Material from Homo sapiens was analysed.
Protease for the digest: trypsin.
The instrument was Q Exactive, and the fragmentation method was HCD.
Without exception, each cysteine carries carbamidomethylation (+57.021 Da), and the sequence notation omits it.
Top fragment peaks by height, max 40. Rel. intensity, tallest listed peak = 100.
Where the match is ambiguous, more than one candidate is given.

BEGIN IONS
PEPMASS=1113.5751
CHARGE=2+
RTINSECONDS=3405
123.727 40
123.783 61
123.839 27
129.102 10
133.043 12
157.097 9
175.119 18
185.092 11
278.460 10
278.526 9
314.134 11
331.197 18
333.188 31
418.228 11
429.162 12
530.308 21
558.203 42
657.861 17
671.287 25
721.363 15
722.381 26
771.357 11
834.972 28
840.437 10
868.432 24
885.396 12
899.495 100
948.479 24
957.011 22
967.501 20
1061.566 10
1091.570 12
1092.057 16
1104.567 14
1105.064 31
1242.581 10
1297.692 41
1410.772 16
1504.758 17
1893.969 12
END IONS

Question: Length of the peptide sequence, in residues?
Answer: The peptide is 19 residues long.

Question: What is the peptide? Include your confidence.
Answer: [Acetyl]-AAEDELQLPRLPELFETGR, probability 0.99

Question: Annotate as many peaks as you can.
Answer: y(1) (175.119) | y(3) (333.188) | y(6) (722.381) | y(8) (948.479) | y(9) (1061.566) | y(11)(2+) (657.861) | y(14)(2+) (834.972) | y(15)(2+) (899.495) | y(16)(2+) (957.011) | b(2) (185.092) | b(3) (314.134) | b(4) (429.162) | b(5) (558.203) | b(6) (671.287) | b(13) (1504.758) | b(16) (1893.969) | y(11)-17 (1297.692) | y(12)-17 (1410.772) | a(2) (157.097) | parent-18(2+) (1104.567) | parent-17(2+) (1105.064)